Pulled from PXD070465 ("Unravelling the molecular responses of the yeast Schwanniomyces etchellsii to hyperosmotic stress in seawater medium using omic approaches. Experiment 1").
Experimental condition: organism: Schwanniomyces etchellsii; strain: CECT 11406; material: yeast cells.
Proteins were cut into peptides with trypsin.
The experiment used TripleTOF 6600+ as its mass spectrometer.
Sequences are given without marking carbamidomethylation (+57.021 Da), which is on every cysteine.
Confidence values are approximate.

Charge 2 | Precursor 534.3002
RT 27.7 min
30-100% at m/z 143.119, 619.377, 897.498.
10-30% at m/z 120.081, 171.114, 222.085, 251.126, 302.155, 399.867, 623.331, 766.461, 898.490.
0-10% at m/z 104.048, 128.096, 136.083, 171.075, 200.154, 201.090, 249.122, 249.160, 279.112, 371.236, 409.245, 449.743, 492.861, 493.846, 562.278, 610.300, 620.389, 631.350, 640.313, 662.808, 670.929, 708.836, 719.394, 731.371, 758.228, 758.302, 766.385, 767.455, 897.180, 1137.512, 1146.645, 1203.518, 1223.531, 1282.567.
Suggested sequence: AVMFPLYVK (0.95)
Calculated mass: 1066.5885 Da
Matched intensity: 54%
Precursor neutral mass: 1066.586 Da
Marked peaks: 120.081 (imm(F)) | 143.119 (a2) | 171.114 (b2) | 302.155 (b3) | 409.245 (y3) | 619.377 (y5) | 766.461 (y6) | 897.498 (y7)